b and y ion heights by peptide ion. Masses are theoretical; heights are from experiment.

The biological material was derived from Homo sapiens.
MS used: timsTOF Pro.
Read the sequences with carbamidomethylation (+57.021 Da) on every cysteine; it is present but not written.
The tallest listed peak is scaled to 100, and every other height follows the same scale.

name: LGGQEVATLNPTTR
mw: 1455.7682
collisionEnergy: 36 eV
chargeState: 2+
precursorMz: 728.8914
peak_list:
  - [356.193, 100, "b4"]
  - [474.267, 97, "y4"]
  - [485.235, 76, "b5"]
  - [584.304, 48, "b6"]
  - [588.310, 55, "y5"]
  - [655.341, 67, "b7"]
  - [701.394, 54, "y6"]
  - [756.389, 32, "b8"]
  - [802.442, 45, "y7"]
  - [873.479, 95, "y8"]
  - [972.547, 27, "y9"]
  - [983.516, 30, "b10"]
  - [1101.590, 23, "y10"]
  - [1343.691, 28, "y13"]

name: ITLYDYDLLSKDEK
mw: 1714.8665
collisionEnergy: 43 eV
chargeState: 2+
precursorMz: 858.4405
peak_list:
  - [215.139, 66, "b2"]
  - [328.223, 56, "b3"]
  - [491.286, 15, "b4"]
  - [519.277, 89, "y4"]
  - [606.309, 62, "y5"]
  - [606.313, 43, "b5"]
  - [719.393, 18, "y6"]
  - [769.377, 33, "b6"]
  - [832.477, 100, "y7"]
  - [947.504, 81, "y8"]
  - [1110.568, 58, "y9"]
  - [1110.572, 44, "b9"]
  - [1197.604, 37, "b10"]
  - [1225.595, 28, "y10"]
  - [1388.658, 36, "y11"]
  - [1501.742, 32, "y12"]

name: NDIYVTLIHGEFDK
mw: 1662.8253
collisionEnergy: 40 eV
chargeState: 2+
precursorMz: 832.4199
peak_list:
  - [343.161, 85, "b3"]
  - [506.225, 66, "b4"]
  - [538.251, 81, "y4"]
  - [595.272, 94, "y5"]
  - [605.293, 94, "b5"]
  - [706.341, 51, "b6"]
  - [732.331, 75, "y6"]
  - [845.415, 58, "y7"]
  - [932.509, 63, "b8"]
  - [958.499, 57, "y8"]
  - [1059.547, 100, "y9"]
  - [1158.615, 76, "y10"]
  - [1255.632, 62, "b11"]
  - [1321.679, 71, "y11"]

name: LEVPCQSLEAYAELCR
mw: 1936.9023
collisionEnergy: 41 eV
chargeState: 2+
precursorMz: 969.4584
peak_list:
  - [342.202, 65, "b3"]
  - [577.276, 85, "y4"]
  - [648.313, 56, "y5"]
  - [882.414, 100, "y7"]
  - [1290.604, 62, "b11"]
  - [1596.714, 46, "y13"]

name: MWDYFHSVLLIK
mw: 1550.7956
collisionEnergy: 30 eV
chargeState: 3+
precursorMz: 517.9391
peak_list:
  - [260.197, 77, "y2"]
  - [318.127, 94, "b2"]
  - [405.266, 84, "y7(2+)"]
  - [478.800, 100, "y8(2+)"]
  - [585.433, 68, "y5"]
  - [617.845, 68, "y10(2+)"]
  - [672.465, 44, "y6"]
  - [710.885, 99, "y11(2+)"]
  - [809.524, 77, "y7"]
  - [956.593, 66, "y8"]
  - [967.377, 52, "b7"]
  - [1119.656, 40, "y9"]
  - [1179.529, 38, "b9"]

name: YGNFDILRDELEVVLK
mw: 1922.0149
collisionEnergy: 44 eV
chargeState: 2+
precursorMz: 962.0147
peak_list:
  - [260.197, 57, "y2"]
  - [359.265, 39, "y3"]
  - [700.460, 35, "y6"]
  - [979.500, 100, "b8"]
  - [1223.569, 40, "b10"]
  - [1326.799, 35, "y11"]
  - [1663.833, 40, "b14"]